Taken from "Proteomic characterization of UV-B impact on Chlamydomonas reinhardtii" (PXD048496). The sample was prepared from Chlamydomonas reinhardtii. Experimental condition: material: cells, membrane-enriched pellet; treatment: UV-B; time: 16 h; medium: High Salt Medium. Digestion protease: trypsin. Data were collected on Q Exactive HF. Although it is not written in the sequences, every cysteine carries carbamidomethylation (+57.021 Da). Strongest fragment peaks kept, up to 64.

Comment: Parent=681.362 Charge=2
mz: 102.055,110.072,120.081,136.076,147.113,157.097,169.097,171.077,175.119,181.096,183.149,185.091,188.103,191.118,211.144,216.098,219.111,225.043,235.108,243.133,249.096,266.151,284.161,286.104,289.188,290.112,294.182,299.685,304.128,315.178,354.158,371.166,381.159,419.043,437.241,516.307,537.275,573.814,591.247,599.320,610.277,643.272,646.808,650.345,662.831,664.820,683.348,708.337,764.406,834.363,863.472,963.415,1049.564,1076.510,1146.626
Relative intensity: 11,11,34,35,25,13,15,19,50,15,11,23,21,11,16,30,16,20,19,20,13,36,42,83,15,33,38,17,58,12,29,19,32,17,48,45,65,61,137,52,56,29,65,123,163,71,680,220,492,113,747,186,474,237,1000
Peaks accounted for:
120.081  immonium F
157.097  PS-CO internal
175.119  y1
185.091  PS internal
188.103  a2
216.098  b2
266.151  PSV-H2O internal
284.161  PSV internal
537.275  y4
573.814  y10++
764.406  y6
863.472  y7
1049.564  y9
1146.626  y10
Leading candidate: NTPSVVNITNFR - 99%
Mods: none | Calculated monoisotopic mass: 1360.7099 Da | Bonds covered: 6 of 11 | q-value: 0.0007 | Species: Chlamydomonas reinhardtii | Order not fixed by the main ion series: N1-T2, S4-V5, N7-I8, T9-F11